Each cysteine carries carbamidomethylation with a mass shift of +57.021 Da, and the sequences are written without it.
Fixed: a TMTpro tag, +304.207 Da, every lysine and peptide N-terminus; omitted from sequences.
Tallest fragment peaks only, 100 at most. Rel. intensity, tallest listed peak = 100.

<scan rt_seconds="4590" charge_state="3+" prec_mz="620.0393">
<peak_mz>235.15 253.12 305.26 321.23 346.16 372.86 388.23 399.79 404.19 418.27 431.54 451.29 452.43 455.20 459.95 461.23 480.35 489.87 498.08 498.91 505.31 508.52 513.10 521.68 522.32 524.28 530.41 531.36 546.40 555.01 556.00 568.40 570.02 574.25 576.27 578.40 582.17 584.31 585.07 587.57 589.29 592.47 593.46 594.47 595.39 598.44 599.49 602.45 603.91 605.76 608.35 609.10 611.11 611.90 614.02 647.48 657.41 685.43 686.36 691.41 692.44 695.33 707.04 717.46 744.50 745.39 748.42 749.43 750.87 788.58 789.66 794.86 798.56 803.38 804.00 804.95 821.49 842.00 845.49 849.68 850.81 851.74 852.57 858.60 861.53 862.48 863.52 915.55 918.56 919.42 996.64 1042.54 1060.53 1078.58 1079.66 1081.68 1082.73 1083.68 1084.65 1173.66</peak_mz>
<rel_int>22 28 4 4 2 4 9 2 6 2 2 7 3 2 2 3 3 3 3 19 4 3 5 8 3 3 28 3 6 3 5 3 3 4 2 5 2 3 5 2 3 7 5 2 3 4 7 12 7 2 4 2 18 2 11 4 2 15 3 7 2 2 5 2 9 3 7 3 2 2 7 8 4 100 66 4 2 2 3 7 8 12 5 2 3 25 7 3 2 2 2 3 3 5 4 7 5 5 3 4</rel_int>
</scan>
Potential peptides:
* VTSVGNPTIKPH (0.99)
PTMs: only the fixed ones | Elemental formula: C71[13C]14H142N18[15N]4O23 | Monoisotopic mass: 1857.0969 Da | Mass error: -0.5 ppm | Intensity explained: 42% | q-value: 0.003 | From protein: Rho guanine nucleotide exchange factor 7 (ARHGEF7, Q14155) | Species: Homo sapiens | Neutral mass: 1857.096 Da | Peptide ends: one end was not made by the enzyme
Ion assignments:
m/z 253.12: y2
m/z 685.43: y3
m/z 798.56: y4
m/z 996.64: y6
m/z 498.91: y6²⁺
m/z 584.31: y8²⁺
m/z 404.19: b1
m/z 505.31: b2
m/z 691.41: b4
m/z 748.42: b5
m/z 862.48: b6
m/z 1060.53: b8
m/z 1173.66: b9
m/z 803.38: b10²⁺
m/z 851.74: b11²⁺
m/z 235.15: y2-H2O
m/z 794.86: b10-H2O²⁺ or b10-NH3²⁺
m/z 614.02: precursor-H2O³⁺
m/z 686.36: y3 M+1
m/z 692.44: b4 M+1
m/z 749.43: b5 M+1
m/z 863.52: b6 M+1

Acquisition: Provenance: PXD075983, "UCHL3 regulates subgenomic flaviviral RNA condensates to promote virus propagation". Organism(s): Homo sapiens. Conditions of this sample: strain: HEK293; material: streptavidin pulldown of cell lysate; extract: biotinylated proteins (BASU proximity labelling, streptavidin enrichment); mixed conditions: ZIKV sfRNA-BoxB or control RNA motif, Zika virus or mock infection. Protein digestion was performed with trypsin. Acquired on Q Exactive HF with CID. Fragment tolerance: 0.5 m/z.